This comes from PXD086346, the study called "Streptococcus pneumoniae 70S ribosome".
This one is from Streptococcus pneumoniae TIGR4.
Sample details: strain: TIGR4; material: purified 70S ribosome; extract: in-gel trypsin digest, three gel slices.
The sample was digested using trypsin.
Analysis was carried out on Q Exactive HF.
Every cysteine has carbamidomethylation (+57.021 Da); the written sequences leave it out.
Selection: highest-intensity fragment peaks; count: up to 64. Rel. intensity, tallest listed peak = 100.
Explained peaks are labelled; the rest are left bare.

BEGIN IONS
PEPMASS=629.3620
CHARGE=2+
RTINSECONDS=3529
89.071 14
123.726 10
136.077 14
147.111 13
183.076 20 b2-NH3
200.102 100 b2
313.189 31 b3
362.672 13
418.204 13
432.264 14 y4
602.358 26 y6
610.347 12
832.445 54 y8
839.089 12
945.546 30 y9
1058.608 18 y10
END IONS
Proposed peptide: AQLLTEGIVASR (probable, 90%)
Modifications: none | Elemental formula: C54H96N16O18 | Error: +0.5 ppm | Matched intensity: 74% | Cleavages seen: 5 of 11 | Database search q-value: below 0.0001 | Source protein: Endonuclease MutS2 (mutS2, Q97SG5) | Location: 177-188 | Protein's organism: Streptococcus pneumoniae | Residues whose order the peaks leave open: A1-Q2, T5-E6, G7-I8, V9-R12